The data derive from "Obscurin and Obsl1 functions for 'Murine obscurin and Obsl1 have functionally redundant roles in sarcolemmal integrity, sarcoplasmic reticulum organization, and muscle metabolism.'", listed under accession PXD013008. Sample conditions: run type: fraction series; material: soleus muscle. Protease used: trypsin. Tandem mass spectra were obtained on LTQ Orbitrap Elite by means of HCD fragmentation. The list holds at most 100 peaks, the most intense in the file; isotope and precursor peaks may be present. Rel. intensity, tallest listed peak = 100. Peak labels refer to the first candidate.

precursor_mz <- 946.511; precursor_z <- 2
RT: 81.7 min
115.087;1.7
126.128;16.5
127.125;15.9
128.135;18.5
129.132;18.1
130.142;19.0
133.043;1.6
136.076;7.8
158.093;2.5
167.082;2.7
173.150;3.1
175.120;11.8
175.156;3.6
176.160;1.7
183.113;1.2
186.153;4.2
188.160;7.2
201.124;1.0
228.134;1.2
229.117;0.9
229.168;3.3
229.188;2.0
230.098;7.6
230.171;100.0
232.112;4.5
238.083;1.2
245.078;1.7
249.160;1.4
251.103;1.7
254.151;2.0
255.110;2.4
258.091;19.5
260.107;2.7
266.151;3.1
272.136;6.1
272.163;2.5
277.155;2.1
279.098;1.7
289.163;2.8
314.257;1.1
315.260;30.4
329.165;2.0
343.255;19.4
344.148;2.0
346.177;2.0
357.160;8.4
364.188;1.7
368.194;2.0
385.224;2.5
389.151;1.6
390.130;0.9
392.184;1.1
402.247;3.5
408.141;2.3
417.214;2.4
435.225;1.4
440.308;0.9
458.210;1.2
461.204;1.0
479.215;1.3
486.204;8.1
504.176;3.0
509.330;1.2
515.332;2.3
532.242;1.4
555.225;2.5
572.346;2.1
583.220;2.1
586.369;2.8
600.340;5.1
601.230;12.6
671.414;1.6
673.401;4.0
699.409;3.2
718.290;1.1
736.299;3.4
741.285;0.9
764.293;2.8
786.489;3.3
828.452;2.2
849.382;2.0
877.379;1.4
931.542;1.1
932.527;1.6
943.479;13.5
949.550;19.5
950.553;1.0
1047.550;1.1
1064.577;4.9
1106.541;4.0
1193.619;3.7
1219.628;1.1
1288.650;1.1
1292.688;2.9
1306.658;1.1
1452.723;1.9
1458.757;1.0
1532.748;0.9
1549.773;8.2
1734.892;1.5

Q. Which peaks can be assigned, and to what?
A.
175.120,y1 +R
289.163,y2 +N
402.247,y3 +L
515.332,y4 +I
586.369,y5 +A
673.401,y6 +S
786.489,y7 +L
949.550,y8 +Y
1064.577,y9 +D
1193.619,y10 +E
1292.688,y11 +V
1452.723,y12 +C[+57.0215]
1549.773,y13 +P
343.255,b1 +[+229.1629]-L
440.308,b2 +P
600.340,b3 +C[+57.0215]
699.409,b4 +V
828.452,b5 +E
943.479,b6 +D
1106.541,b7 +Y
1219.628,b8 +L
1306.658,b9 +S
158.093,y1-NH3
272.136,y2-NH3
385.224,y3-NH3
931.542,y8-H2O
932.527,y8-NH3
1047.550,y9-NH3
1532.748,y13-NH3
1288.650,b9-H2O
315.260,a1
572.346,a3
671.414,a4
183.113,LS-H2O internal
201.124,LS internal
228.134,LN internal
229.117,VE internal
230.098,PC[+57.0215]-CO internal
232.112,C[+57.0215]V-CO internal
245.078,ED internal
249.160,YL-CO internal
251.103,DY-CO internal
254.151,LSA-H2O internal
258.091,PC[+57.0215] internal
260.107,C[+57.0215]V internal
272.163,LSA internal
277.155,YL internal
279.098,DY internal
344.148,VED internal
346.177,YLS-H2O internal
357.160,PC[+57.0215]V internal
364.188,YLS internal
389.151,C[+57.0215]VE internal
390.130,EDY-H2O internal
392.184,DYL internal
408.141,EDY internal
435.225,YLSA internal
479.215,DYLS internal
486.204,PC[+57.0215]VE internal
504.176,C[+57.0215]VED internal
601.230,PC[+57.0215]VED internal
764.293,PC[+57.0215]VEDY internal
133.043,imm(C(cam))
136.076,imm(Y)
230.171,whole tag
126.128,reporter ion
127.125,reporter ion
128.135,reporter ion
129.132,reporter ion
130.142,reporter ion
950.553,y8 M+1

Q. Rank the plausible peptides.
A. [+229.1629]-LPC[+57.0215]VEDYLSAILNR [99%]

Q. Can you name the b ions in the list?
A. b1, b2, b3, b4, b5, b6, b7, b8 and b9.

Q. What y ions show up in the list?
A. y1, y2, y3, y4, y5, y6, y7, y8, y9, y10, y11, y12 and y13.

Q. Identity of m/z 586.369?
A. Ion: y5. m/z: 586.369. Corresponds to the last 5 residues (AILNR), charge 1+.